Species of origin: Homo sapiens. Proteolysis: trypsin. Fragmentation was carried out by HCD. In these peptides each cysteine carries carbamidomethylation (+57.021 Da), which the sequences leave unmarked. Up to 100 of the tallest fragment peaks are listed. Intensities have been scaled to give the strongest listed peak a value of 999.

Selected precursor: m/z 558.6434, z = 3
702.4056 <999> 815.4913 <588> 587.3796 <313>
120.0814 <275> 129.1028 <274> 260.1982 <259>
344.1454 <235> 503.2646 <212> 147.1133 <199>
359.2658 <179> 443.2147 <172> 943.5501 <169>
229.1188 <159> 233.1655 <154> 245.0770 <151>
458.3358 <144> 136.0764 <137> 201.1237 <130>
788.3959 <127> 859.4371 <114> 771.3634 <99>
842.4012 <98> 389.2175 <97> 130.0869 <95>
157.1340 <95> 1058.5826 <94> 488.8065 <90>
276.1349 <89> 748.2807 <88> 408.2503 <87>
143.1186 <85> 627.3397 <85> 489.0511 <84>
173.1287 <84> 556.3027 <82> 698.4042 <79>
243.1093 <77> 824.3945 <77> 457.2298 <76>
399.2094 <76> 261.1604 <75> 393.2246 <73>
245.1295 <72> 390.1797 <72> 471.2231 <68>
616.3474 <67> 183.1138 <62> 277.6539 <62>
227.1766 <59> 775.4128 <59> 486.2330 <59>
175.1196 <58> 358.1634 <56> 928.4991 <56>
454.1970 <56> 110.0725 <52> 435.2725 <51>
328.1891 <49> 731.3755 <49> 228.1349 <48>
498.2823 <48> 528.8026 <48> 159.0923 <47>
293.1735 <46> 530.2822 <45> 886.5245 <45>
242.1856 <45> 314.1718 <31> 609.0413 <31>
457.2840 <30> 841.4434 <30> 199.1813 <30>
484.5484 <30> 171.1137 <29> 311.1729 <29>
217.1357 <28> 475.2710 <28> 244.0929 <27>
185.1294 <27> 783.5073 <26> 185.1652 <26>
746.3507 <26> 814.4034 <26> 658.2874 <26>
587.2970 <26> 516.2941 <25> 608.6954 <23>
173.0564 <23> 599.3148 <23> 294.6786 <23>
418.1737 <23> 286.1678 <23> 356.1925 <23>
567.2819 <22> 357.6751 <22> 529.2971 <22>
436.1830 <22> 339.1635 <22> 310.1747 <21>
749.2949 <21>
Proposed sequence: IFQNLDGALDEVVLK, 0.45 / IFQNLN[Deamidated]GALDEVVLK, 0.40
Measured neutral mass: 1672.908 Da
Assignments (top candidate): 147.1133: y(1), 260.1982: y(2), 359.2658: y(3), 458.3358: y(4), 587.3796: y(5), 702.4056: y(6), 815.4913: y(7), 408.2503: y(7)++, 886.5245: y(8), 943.5501: y(9), 1058.5826: y(10), 261.1604: b(2), 389.2175: b(3), 503.2646: b(4), 616.3474: b(5), 731.3755: b(6), 788.3959: b(7), 859.4371: b(8), 129.1028: y(1)-H2O, 130.0869: y(1)-NH3, 242.1856: y(2)-H2O, 486.2330: b(4)-NH3, 599.3148: b(5)-NH3, 771.3634: b(7)-NH3, 842.4012: b(8)-NH3, 233.1655: a(2), 475.2710: a(4), 157.1340: internal-AL-CO, 173.0564: internal-DG, 185.1294: internal-AL, 201.1237: internal-LD-CO, 228.1349: internal-NL, 229.1188: internal-LD, 243.1093: internal-QN, 244.0929: internal-DGA, 245.0770: internal-DE, 276.1349: internal-FQ, 310.1747: internal-EVV-H2O, 328.1891: internal-EVV, 344.1454: internal-DEV, 356.1925: internal-QNL, 358.1634: internal-LDE, 390.1797: internal-FQN, 443.2147: internal-DEVV, 457.2298: internal-LDEV, 471.2231: internal-QNLD, 120.0814: imm. F